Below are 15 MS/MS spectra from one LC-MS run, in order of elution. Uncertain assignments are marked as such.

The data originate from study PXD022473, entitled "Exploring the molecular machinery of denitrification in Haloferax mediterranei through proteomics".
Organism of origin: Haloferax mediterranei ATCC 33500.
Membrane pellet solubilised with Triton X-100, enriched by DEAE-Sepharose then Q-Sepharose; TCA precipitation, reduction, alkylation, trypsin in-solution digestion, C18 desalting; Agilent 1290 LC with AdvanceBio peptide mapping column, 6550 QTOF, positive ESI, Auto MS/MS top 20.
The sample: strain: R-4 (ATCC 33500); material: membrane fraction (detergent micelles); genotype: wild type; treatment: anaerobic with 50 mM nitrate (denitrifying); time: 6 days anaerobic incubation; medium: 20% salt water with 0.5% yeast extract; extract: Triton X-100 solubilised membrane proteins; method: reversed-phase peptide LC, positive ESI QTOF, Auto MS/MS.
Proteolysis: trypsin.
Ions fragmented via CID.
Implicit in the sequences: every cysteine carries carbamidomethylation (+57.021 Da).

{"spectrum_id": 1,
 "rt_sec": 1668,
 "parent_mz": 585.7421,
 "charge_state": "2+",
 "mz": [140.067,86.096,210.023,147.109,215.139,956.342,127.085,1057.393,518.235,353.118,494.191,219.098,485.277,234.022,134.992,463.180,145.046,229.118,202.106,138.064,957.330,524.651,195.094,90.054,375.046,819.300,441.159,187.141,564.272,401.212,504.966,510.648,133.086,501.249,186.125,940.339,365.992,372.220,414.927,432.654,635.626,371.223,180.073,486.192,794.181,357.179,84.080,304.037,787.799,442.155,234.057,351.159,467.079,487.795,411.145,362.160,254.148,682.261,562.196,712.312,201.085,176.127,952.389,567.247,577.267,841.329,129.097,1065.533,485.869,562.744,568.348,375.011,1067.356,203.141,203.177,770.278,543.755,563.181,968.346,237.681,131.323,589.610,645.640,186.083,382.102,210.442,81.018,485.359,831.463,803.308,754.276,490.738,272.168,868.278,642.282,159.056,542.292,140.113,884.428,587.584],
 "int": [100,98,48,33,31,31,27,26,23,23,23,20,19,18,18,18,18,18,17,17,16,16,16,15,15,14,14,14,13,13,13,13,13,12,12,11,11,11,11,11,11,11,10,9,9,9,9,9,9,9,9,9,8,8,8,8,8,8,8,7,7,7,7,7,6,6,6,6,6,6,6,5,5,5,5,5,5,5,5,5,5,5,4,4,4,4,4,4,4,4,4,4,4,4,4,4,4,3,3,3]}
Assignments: 90.054 = y1, 219.098 = y2, 441.159 = y4, 770.278 = y7, 841.329 = y8, 956.342 = y9, 1057.393 = y10, 215.139 = b2, 952.389 = b9, 201.085 = y2-H2O, 712.312 = b7-H2O, 187.141 = a2, 86.096 = immonium L/I
ID: ITDAEAEAEEA with a sodium ion in place of a proton (+21.982 Da) (unlocalised)
P(correct): 90%
Species: Haloferax mediterranei

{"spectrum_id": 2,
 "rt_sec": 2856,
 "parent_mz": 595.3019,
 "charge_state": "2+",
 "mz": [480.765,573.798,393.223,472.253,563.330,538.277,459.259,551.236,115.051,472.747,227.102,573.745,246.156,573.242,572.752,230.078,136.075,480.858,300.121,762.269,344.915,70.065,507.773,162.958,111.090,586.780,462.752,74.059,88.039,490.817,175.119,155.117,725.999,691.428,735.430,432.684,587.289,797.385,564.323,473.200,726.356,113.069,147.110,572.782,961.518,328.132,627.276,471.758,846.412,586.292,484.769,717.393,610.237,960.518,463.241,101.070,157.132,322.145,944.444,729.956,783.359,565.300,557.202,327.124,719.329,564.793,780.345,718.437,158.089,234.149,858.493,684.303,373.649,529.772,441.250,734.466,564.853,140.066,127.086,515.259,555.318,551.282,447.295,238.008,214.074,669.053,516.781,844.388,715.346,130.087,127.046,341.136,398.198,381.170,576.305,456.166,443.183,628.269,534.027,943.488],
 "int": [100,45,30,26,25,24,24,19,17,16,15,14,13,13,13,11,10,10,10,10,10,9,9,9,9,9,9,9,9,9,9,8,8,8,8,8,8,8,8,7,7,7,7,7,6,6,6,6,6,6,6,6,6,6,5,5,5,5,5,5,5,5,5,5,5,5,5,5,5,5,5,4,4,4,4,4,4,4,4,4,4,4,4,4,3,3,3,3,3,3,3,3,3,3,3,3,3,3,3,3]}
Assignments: nothing assigned
ID: unassigned

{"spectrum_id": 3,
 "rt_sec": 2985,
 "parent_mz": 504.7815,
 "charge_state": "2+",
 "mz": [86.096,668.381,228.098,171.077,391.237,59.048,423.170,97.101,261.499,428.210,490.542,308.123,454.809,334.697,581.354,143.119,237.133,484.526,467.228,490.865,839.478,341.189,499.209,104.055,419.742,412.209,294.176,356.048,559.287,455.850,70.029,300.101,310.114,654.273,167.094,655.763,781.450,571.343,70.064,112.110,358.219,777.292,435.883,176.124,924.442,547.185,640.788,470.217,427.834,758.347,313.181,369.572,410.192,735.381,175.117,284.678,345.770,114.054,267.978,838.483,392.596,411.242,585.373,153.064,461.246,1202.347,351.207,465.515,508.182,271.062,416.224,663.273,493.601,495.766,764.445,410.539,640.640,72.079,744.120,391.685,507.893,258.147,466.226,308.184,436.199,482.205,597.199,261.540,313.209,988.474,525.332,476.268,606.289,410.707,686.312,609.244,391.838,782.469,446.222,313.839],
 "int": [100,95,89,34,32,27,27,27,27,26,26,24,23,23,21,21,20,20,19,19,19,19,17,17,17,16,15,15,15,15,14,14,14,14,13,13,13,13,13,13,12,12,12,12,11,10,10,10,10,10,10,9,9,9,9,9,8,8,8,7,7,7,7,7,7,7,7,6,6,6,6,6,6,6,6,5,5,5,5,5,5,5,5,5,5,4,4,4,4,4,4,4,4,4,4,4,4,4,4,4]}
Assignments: 175.117 = y1, 411.242 = y3, 581.354 = y5, 668.381 = y6, 334.697 = y6(2+), 391.237 = y7(2+), 838.483 = y8, 419.742 = y8(2+), 171.077 = b2, 228.098 = b3, 428.210 = b5, 735.381 = b8, 764.445 = y7-NH3, 153.064 = b2-H2O, 467.228 = b6-H2O, 72.079 = immonium V, 86.096 = immonium L/I
ID: (fo)-AAGISGLHVR
P(correct): 85%
Intensity explained: 36% | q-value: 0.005 | Species: Haloferax mediterranei | Order not shown by the fragments: A1-A2, G6-L7

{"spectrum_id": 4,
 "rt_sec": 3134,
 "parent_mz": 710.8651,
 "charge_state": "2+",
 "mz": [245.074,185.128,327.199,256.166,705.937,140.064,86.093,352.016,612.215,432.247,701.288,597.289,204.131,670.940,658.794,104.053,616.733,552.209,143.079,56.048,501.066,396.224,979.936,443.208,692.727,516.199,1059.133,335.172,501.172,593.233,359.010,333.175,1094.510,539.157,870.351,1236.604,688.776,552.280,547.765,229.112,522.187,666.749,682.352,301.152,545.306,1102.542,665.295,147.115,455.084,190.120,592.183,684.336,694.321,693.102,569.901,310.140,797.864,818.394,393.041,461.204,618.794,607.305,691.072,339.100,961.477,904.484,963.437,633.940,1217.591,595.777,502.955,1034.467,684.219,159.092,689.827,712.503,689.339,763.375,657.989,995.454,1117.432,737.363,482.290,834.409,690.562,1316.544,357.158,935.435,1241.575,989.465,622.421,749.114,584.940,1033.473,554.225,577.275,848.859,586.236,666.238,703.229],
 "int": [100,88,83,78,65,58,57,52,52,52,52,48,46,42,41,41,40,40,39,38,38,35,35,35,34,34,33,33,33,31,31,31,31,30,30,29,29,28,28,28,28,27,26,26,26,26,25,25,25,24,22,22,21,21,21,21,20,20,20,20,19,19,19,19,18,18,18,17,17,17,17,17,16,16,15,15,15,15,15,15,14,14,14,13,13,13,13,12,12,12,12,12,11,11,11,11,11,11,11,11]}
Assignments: nothing assigned
ID: not identified

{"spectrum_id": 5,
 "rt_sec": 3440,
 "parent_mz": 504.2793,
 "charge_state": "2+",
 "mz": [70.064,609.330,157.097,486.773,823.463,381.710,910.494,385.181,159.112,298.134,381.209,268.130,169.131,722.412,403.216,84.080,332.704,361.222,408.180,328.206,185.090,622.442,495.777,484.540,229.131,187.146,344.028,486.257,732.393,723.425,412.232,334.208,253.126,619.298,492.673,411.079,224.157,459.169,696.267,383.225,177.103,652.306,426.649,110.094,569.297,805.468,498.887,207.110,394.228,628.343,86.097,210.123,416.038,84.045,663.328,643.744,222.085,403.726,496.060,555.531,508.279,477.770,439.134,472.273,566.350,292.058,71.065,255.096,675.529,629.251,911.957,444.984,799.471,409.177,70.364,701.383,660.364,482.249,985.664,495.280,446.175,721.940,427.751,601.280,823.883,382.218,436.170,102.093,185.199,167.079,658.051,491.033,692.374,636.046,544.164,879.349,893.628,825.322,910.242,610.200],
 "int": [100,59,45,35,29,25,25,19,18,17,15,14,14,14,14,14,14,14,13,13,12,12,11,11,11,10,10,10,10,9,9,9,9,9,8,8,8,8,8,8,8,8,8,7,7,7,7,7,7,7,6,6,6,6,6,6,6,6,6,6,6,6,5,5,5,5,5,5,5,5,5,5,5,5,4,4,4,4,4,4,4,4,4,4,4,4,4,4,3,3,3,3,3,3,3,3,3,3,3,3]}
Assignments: 361.222 = y3, 508.279 = y4, 609.330 = y5, 722.412 = y6, 823.463 = y7, 412.232 = y7(2+), 910.494 = y8, 185.090 = b2, 805.468 = y7-H2O, 403.726 = y7-NH3(2+), 167.079 = b2-H2O, 268.130 = b3-H2O, 381.209 = b4-H2O, 482.249 = b5-H2O, 157.097 = a2, 495.280 = prec-H2O(2+), 403.216 = int. STLT, 70.064 = immonium P, 86.097 = immonium L/I
ID: PSTLTFSVR
P(correct): 99%
Intensity explained: 39% | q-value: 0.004 | Order not shown by the fragments: S7-R9

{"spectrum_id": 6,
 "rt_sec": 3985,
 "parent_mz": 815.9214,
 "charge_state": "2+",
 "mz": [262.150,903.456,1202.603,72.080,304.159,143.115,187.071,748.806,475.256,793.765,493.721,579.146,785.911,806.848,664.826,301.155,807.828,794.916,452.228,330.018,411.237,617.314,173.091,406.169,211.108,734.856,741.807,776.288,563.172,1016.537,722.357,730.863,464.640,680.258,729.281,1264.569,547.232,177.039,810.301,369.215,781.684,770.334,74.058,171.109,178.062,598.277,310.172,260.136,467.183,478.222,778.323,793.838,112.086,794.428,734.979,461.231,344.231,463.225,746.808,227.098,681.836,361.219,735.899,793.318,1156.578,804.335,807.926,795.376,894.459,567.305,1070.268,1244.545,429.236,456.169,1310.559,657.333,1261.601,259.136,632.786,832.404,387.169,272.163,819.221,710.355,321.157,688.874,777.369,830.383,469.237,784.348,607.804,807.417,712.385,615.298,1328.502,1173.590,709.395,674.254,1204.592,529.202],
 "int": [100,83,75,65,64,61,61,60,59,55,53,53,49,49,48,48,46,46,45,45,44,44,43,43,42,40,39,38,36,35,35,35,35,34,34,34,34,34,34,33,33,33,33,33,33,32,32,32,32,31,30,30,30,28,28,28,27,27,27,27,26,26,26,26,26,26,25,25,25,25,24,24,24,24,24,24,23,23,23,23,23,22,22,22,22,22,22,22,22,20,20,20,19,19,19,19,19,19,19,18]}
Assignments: 262.150 = y2, 361.219 = y3, 475.256 = y4, 832.404 = y7, 903.456 = y8, 452.228 = y8(2+), 1016.537 = y9, 1202.603 = y11, 730.863 = y13(2+), 171.109 = b2, 429.236 = b4, 615.298 = b6, 1156.578 = b11, 722.357 = y13-NH3(2+), 411.237 = b4-H2O, 469.237 = b5-NH3, 598.277 = b6-NH3, 143.115 = a2, 807.417 = prec-NH3(2+), 72.080 = immonium V, 112.086 = immonium R-NH3, 807.926 = prec-NH3(2+) iso1
ID: GLSK(carb)GEIADELNVSR
P(correct): 90%
Intensity explained: 27% | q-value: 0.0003 | Species: Haloferax mediterranei | Order not shown by the fragments: G1-L2, S3-K4, G5-E6, D9-L11, S14-R15

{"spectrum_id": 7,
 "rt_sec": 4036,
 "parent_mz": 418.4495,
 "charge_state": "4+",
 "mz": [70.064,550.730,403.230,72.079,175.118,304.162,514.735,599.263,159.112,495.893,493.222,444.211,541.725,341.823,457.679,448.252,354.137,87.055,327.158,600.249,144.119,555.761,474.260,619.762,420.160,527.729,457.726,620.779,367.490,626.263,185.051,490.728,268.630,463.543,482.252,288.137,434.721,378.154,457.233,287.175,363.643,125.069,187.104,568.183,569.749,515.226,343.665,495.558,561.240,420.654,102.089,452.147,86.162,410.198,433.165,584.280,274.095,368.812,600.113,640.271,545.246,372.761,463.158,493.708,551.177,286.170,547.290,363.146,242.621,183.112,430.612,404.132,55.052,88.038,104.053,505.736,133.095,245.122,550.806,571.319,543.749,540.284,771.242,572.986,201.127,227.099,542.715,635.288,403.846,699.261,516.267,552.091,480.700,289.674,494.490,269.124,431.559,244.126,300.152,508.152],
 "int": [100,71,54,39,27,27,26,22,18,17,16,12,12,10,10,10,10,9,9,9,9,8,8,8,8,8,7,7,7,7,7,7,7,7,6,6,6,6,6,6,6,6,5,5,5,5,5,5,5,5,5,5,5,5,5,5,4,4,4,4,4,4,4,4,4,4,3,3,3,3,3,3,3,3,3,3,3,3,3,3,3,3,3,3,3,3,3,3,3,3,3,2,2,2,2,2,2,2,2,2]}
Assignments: 175.118 = y1, 304.162 = y2, 403.230 = y3, 474.260 = y4, 571.319 = y5, 420.160 = y7(2+), 619.762 = y11(2+), 457.233 = y4-NH3, 354.137 = y6-NH3(2+), 159.112 = a2, 300.152 = int. LAD, 70.064 = immonium P, 72.079 = immonium V, 87.055 = immonium N, 88.038 = immonium D
ID: SVVFTNLADDPAVER with a calcium ion in place of two protons (+37.947 Da) (unlocalised)
P(correct): 90%
Species: Haloferax mediterranei

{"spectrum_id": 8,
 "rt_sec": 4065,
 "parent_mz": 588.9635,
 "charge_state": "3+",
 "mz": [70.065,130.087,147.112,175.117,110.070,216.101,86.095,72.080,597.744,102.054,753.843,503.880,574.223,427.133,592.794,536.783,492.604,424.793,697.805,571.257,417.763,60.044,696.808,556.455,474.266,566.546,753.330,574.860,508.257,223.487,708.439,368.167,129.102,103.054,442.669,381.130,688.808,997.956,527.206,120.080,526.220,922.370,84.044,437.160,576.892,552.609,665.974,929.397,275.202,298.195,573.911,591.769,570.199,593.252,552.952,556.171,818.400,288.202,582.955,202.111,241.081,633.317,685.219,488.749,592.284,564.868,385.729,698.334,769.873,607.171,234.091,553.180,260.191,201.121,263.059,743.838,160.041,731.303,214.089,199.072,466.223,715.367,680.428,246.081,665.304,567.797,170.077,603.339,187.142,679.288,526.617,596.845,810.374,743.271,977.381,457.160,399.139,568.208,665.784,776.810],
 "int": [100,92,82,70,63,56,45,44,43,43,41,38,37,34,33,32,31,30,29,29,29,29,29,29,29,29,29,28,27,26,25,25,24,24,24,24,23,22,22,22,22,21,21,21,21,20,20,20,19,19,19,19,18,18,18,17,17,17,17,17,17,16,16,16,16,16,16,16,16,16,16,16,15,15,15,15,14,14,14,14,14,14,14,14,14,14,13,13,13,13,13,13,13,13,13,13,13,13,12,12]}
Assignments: nothing assigned
ID: no confident match

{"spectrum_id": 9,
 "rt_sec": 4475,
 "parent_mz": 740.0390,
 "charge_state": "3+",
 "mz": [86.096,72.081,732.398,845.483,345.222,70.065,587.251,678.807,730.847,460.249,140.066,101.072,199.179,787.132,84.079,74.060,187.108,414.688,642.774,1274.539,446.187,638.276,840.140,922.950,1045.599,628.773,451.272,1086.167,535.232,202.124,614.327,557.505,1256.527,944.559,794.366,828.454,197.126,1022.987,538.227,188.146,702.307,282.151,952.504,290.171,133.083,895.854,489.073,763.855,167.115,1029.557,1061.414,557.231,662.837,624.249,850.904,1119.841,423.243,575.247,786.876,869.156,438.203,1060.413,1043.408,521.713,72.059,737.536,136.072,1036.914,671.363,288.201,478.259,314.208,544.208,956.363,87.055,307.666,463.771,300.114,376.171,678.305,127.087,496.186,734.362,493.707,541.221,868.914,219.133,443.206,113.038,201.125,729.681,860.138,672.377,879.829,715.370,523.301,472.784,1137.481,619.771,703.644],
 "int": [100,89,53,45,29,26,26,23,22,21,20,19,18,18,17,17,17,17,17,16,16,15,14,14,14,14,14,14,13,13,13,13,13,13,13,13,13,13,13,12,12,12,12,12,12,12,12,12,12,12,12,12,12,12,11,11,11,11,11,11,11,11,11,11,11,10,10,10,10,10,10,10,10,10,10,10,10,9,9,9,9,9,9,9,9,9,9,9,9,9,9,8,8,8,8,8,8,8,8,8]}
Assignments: 288.201 = y2, 345.222 = y3, 460.249 = y4, 732.398 = y6, 845.483 = y7, 423.243 = y7(2+), 944.559 = y8, 472.784 = y8(2+), 1045.599 = y9, 523.301 = y9(2+), 446.187 = b5, 702.307 = b7, 1060.413 = b11, 1274.539 = b13, 614.327 = y5-NH3, 307.666 = y5-NH3(2+), 715.370 = y6-NH3, 828.454 = y7-NH3, 463.771 = y8-H2O(2+), 300.114 = b3-H2O, 1256.527 = b13-H2O, 734.362 = prec-NH3(3+), 314.208 = int. ITV, 72.081 = immonium V, 74.060 = immonium T, 86.096 = immonium L/I, 1061.414 = b11 iso1
ID: STEGAQQGDDAITVLTK(carb)DGLR
P(correct): 90%
Intensity explained: 39% | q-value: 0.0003 | Species: Haloferax mediterranei | Order not shown by the fragments: S1-A5, G8-A11, T16-K17, L20-R21

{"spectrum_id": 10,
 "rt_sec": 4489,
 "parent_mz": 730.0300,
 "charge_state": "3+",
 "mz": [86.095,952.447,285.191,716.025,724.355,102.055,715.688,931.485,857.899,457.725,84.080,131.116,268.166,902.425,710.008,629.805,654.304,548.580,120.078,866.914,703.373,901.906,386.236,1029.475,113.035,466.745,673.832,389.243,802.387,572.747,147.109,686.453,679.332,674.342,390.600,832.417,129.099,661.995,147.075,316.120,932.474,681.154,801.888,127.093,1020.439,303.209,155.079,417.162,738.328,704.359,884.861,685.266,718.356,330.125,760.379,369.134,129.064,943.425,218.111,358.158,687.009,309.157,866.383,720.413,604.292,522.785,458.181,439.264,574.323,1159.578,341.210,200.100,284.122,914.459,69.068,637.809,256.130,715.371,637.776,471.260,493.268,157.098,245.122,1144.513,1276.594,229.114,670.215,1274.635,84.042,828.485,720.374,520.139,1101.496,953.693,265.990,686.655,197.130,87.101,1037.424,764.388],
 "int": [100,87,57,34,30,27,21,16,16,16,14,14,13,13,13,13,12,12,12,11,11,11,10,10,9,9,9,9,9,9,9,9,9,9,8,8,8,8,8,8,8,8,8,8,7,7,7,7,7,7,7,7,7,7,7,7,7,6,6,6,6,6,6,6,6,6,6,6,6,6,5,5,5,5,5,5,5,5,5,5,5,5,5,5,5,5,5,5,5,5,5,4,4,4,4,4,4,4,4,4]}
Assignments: 303.209 = y2, 574.323 = y5, 703.373 = y6, 832.417 = y7, 931.485 = y8, 522.785 = y9(2+), 1159.578 = y10, 1274.635 = y11, 637.809 = y11(2+), 801.888 = y14(2+), 901.906 = y16(2+), 952.447 = y17(2+), 157.098 = b1, 285.191 = b2, 386.236 = b3, 914.459 = b8, 457.725 = b8(2+), 1029.475 = b9, 1144.513 = b10, 943.425 = b17(2+), 857.899 = y15-NH3(2+), 268.166 = b2-NH3, 439.264 = b4-H2O, 724.355 = prec-NH3(3+), 358.158 = int. VEE, 84.080 = immonium K-NH3, 86.095 = immonium L/I, 102.055 = immonium E, 802.387 = y14(2+) iso1
ID: (carb)-IKTAEQEADDIVEEAEAKR
P(correct): 45%
Next best: IK(carb)TAEQEADDIVEEAEAKR (35%)
The site of the modification is ambiguous.

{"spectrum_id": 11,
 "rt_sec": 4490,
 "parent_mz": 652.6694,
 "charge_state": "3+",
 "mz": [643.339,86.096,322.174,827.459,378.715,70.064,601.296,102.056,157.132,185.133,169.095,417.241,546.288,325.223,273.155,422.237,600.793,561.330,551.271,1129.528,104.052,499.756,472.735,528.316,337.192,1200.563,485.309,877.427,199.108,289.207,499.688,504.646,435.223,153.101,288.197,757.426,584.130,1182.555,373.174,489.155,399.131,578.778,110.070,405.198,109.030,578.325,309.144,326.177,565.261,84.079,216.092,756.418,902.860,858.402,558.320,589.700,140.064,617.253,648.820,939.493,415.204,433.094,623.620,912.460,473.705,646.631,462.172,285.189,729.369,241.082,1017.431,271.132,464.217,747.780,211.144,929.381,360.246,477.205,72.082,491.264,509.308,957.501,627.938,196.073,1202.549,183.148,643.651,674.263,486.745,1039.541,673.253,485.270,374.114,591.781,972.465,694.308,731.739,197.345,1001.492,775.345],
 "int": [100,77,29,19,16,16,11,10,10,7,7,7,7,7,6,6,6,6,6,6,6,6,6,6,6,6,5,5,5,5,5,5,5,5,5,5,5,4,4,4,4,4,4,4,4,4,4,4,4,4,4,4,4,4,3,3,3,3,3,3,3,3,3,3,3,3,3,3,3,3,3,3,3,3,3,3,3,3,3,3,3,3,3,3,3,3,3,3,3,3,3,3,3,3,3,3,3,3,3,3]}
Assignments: 417.241 = y3, 546.288 = y4, 643.339 = y5, 322.174 = y5(2+), 827.459 = y7, 528.316 = b5, 756.418 = b7, 378.715 = b7(2+), 1129.528 = b10, 1200.563 = b11, 600.793 = b11(2+), 939.493 = y8-NH3, 877.427 = y15-H2O(2+), 1182.555 = b11-H2O, 591.781 = b11-H2O(2+), 648.820 = b12-NH3(2+), 157.132 = a2, 183.148 = int. LP-CO, 211.144 = int. LP, 273.155 = int. TK(carb), 285.189 = int. K(carb)I, 70.064 = immonium P, 86.096 = immonium L/I, 102.056 = immonium E
ID: ALATK(carb)IDDEEALPEELR
P(correct): 35%

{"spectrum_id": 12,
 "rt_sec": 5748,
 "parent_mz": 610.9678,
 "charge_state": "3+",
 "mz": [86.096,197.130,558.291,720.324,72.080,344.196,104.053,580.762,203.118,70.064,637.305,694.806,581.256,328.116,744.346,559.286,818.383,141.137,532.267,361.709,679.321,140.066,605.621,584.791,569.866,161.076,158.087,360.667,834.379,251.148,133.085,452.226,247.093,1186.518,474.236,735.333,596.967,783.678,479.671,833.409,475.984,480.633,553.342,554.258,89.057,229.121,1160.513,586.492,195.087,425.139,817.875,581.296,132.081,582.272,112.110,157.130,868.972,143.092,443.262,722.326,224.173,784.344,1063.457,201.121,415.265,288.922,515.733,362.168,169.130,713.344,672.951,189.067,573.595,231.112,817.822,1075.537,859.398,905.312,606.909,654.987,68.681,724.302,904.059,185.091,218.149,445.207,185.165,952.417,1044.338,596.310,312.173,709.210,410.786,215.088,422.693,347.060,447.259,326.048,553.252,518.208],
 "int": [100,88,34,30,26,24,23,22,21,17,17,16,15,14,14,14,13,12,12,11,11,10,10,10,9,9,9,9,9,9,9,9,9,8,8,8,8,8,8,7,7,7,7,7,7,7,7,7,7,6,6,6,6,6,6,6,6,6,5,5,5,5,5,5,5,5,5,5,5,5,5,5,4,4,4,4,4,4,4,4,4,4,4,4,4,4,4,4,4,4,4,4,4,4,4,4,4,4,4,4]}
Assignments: 312.173 = y2, 532.267 = y4, 720.324 = y6, 360.667 = y6(2+), 833.409 = y7, 1063.457 = y9, 1160.513 = y10, 580.762 = y10(2+), 637.305 = y11(2+), 694.806 = y12(2+), 744.346 = y13(2+), 817.875 = y14(2+), 197.130 = b2, 344.196 = b3, 443.262 = b4, 558.291 = b5, 735.333 = y13-H2O(2+), 112.110 = a1, 169.130 = a2, 161.076 = int. GM-CO, 189.067 = int. GM, 195.087 = int. GH, 328.116 = int. PDD, 362.168 = int. FVD, 70.064 = immonium P, 72.080 = immonium V, 86.096 = immonium L/I, 104.053 = immonium M
ID: (+26)-LGFVDLPDDLGMYGHR
P(correct): 80%

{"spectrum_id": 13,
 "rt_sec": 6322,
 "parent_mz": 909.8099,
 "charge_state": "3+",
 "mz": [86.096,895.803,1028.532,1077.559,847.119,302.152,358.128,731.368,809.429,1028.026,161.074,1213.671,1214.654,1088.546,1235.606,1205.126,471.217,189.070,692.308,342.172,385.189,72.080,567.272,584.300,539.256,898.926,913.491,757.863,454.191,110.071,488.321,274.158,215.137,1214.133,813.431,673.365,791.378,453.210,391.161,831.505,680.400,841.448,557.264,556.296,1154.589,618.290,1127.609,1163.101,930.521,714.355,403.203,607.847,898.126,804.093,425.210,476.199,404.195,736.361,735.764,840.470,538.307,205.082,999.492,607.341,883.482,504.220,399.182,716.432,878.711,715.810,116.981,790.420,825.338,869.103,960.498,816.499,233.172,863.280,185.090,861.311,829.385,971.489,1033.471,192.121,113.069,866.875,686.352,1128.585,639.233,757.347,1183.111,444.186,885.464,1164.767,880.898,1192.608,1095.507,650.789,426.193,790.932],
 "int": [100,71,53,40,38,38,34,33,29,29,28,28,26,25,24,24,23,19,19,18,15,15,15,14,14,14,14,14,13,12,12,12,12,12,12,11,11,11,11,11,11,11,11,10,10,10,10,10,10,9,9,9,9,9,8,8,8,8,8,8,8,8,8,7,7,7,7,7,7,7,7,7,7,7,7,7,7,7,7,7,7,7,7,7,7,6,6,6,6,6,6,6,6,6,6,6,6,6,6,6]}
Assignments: 488.321 = y4, 716.432 = y6, 930.521 = y8, 1213.671 = y11, 607.341 = y11(2+), 790.420 = y15(2+), 913.491 = y17(2+), 1028.026 = y19(2+), 1077.559 = y20(2+), 1163.101 = y21(2+), 809.429 = y22(3+), 847.119 = y23(3+), 189.070 = b2, 302.152 = b3, 403.203 = b4, 673.365 = b6, 757.863 = b14(2+), 1154.589 = y21-NH3(2+), 1205.126 = y22-NH3(2+), 385.189 = b4-H2O, 556.296 = b5-H2O, 161.074 = a2, 274.158 = a3, 72.080 = immonium V, 86.096 = immonium L/I, 110.071 = immonium H, 607.847 = y11(2+) iso1, 1028.532 = y19(2+) iso1
ID: GMITK(carb)VNDFVAHGTPSVDVVETLVR
P(correct): 40%

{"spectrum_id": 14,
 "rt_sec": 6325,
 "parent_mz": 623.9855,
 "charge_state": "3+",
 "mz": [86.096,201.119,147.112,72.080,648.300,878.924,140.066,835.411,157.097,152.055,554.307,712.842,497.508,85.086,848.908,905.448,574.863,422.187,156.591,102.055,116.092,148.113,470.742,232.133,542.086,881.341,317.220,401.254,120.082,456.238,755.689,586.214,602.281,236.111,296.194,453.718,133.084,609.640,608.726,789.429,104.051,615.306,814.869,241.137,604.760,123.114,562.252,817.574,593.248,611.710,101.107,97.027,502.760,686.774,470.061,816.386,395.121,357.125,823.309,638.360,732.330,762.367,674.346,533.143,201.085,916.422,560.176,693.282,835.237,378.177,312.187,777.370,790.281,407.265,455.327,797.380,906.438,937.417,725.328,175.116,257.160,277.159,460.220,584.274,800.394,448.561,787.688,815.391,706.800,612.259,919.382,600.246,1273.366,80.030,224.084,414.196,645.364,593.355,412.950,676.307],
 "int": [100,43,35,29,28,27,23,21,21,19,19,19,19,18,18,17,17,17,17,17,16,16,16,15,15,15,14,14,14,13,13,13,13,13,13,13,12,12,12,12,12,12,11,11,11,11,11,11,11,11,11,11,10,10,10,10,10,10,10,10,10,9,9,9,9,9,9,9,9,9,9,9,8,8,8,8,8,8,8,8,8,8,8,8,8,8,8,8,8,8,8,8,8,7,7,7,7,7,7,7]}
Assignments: nothing assigned
ID: no peptide assigned

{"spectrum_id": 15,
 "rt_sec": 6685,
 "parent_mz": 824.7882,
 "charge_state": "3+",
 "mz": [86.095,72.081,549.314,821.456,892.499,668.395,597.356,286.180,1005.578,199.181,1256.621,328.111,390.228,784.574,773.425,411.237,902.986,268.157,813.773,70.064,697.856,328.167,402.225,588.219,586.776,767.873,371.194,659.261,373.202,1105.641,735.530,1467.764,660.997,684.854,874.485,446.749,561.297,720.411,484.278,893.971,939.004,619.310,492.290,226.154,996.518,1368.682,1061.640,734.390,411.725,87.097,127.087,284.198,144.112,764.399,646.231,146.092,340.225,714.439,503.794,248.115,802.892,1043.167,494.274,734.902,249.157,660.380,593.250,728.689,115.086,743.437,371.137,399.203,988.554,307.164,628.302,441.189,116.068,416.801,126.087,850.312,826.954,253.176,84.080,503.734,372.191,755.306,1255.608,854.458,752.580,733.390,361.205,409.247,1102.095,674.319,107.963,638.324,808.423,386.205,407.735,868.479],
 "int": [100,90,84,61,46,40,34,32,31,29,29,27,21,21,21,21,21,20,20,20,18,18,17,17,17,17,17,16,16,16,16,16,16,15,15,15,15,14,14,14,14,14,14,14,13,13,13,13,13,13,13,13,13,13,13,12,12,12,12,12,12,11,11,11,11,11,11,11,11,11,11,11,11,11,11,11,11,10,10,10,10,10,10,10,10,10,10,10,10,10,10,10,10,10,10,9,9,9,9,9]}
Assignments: 492.290 = y4, 549.314 = y5, 720.411 = y6, 821.456 = y7, 411.237 = y7(2+), 892.499 = y8, 446.749 = y8(2+), 1005.578 = y9, 854.458 = y15(2+), 902.986 = y16(2+), 284.198 = b3, 484.278 = b5, 597.356 = b6, 668.395 = b7, 1255.608 = b12, 1368.682 = b13, 1467.764 = b14, 402.225 = y7-H2O(2+), 874.485 = y8-H2O, 988.554 = y9-NH3, 764.399 = y14-NH3(2+), 893.971 = y16-H2O(2+), 199.181 = a2, 328.111 = int. PDD, 70.064 = immonium P, 72.081 = immonium V, 86.095 = immonium L/I, 87.097 = immonium L/I iso1
ID: LIGEALAPYPDDLVIATK(carb)GGFLR
P(correct): 90%
Intensity explained: 46% | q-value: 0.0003 | Species: Haloferax mediterranei | Order not shown by the fragments: L1-G3, E4-A5, Y9-D12, G20-R23